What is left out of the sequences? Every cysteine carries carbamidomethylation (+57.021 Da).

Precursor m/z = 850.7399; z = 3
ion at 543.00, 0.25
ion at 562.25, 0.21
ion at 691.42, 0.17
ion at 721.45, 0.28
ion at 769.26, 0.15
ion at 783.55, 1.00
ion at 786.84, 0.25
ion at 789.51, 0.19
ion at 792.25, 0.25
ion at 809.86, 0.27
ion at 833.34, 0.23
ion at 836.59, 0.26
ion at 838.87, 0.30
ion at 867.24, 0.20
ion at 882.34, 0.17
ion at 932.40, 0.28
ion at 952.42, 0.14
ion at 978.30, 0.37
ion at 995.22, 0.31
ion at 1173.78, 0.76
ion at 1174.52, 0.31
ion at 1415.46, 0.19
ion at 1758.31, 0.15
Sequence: LAPFNPEYPDESVLWTESGDVGK (confidence 0.90)
Modified residues: none
Calculated monoisotopic mass: 2549.1962 Da
Bonds covered: 8 of 22
Annotated peaks: b5 at 543.00; y6 at 562.25; y7 at 691.42; b13-18^2 at 721.45; b7 at 769.26; b14^2 at 786.84; y8 at 792.25; y15^2 at 809.86; y16-18^2 at 882.34; b8 at 932.40; y9 at 978.30; b17^2 at 995.22; b21^2 at 1173.78

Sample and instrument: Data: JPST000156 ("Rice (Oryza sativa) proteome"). Sample organism: Oryza sativa. Conditions of this sample: material: undifferentiated cultured cells; extract: tryptic digest. Enzymatic digestion was performed using trypsin. Tandem mass spectra were obtained on LTQ Orbitrap. The fragment scans are low resolution (about ±0.5 m/z).